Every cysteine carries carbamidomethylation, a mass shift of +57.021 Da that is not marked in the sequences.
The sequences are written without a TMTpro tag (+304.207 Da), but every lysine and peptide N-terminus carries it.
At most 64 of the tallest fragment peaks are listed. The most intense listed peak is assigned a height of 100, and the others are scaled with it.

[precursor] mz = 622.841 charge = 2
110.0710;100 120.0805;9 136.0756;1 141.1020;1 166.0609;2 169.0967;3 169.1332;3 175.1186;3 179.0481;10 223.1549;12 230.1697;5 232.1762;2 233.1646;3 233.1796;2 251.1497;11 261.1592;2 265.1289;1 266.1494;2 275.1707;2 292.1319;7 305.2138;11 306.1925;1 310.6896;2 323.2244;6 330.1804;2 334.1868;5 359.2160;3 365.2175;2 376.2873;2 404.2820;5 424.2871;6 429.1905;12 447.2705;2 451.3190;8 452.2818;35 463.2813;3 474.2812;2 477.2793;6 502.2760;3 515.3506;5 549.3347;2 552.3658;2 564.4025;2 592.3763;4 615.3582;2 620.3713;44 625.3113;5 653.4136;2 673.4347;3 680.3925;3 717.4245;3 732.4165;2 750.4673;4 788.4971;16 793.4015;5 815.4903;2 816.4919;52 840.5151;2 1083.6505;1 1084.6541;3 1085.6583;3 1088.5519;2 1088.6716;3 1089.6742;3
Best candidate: FPAPVHIC
Estimated probability: 99%
Elemental formula: C52[13C]7H90N12[15N]2O13S
Monoisotopic mass: 1243.6708 Da
Backbone bonds with an ion: 7 of 7
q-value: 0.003
Taxon: Homo sapiens
Precursor neutral mass: 1243.667 Da
Interpreted peaks: y1 = 179.0481; y2 = 292.1319; y3 = 429.1905; y5 = 625.3113; y7 = 793.4015; b1 = 452.2818; b2 = 549.3347; b3 = 620.3713; b4 = 717.4245; b5 = 816.4919; b6++ = 477.2793; a1 = 424.2871; a3 = 592.3763; a5 = 788.4971; int PA-CO = 141.1020; int PA = 169.0967; int HI-CO = 223.1549; int HI = 251.1497; int PAP = 266.1494; int PVH = 334.1868; int PAPV = 365.2175; int PVHI = 447.2705; int PAPVH = 502.2760; int PAPVHI = 615.3582; immonium H = 110.0710; immonium F = 120.0805; intact tag = 305.2138

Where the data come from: Species of origin: Homo sapiens. Cleavage enzyme: trypsin. How were the spectra acquired? On Orbitrap Exploris 480, using HCD.